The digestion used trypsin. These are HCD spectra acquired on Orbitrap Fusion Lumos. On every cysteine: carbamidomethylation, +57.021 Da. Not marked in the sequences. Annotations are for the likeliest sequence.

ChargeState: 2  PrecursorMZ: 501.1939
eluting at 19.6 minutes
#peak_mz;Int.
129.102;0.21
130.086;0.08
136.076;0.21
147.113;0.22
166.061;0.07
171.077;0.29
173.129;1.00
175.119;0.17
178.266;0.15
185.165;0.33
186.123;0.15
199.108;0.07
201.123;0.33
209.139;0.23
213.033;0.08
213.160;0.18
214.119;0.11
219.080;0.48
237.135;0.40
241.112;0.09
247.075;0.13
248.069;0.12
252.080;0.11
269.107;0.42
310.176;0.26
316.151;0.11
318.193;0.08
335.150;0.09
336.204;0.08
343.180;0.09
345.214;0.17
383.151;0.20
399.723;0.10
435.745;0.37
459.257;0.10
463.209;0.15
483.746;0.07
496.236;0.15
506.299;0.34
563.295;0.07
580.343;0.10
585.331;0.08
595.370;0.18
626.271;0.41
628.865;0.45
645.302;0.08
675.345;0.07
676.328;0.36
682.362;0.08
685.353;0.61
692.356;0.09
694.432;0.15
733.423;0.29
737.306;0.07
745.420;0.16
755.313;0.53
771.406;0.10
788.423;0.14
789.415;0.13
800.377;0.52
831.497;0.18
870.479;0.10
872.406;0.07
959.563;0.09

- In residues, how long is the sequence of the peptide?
  Peptide length = 7 residues.

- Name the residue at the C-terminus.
  The residue is arginine (R).

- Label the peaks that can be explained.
  175.119 (y_1), 335.150 (y_2), 463.209 (y_3), 626.271 (y_4), 755.313 (y_5), 247.075 (b_2), 737.306 (y_5-H2O), 219.080 (a_2), 136.076 (imm. Y)

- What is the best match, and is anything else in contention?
  1. DMEYQCR (0.99)

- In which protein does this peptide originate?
  Platelet endothelial cell adhesion molecule (Pecam1, Q08481), residues 460 to 466.

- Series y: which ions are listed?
  y1, y2, y3, y4 and y5.